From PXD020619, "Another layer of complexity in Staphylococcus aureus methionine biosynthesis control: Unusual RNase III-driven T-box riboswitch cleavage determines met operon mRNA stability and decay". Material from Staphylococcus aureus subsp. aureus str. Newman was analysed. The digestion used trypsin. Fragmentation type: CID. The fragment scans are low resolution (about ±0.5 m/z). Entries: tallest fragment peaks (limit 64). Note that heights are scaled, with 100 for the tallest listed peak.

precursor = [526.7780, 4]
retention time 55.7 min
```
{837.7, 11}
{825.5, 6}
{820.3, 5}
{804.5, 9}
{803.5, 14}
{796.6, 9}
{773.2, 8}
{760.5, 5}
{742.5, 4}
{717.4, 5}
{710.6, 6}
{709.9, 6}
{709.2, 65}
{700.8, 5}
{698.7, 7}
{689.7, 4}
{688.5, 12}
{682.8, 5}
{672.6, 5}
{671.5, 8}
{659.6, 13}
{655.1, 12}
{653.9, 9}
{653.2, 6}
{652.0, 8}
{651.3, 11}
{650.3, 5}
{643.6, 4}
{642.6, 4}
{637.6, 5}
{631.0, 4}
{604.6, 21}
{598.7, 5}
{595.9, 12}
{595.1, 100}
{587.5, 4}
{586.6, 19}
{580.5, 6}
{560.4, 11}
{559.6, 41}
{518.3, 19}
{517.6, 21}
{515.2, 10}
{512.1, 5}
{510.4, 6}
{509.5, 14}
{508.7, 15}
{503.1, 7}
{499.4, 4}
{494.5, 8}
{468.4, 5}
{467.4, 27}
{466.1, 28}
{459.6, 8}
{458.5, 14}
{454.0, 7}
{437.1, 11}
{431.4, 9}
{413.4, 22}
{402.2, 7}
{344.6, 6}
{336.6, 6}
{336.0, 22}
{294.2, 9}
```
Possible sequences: {"RPVLNESHLAAIDQEHFK": "low, 50%", "RPVLNESHIAAIDQEHFK": "low, 50%"}
I/L variants: identical fragment masses.
Observed mass: 2103.083 Da
Annotation (first sequence):
- 595.1: b11^2
- 709.2: b13^2
- 559.6: b10^2
- 467.4: b8^2
- 413.4: y3-H2O
- 803.5: y6
- 655.1: y11^2
- 688.5: y5
- 651.3: b12^2
- 837.7: b15^2
- 560.4: y4
- 796.6: b7
- 294.2: y2
- 804.5: y6+i
- 431.4: y3
- 671.5: y5-NH3
- 580.5: b5
- 672.6: y5-NH3+i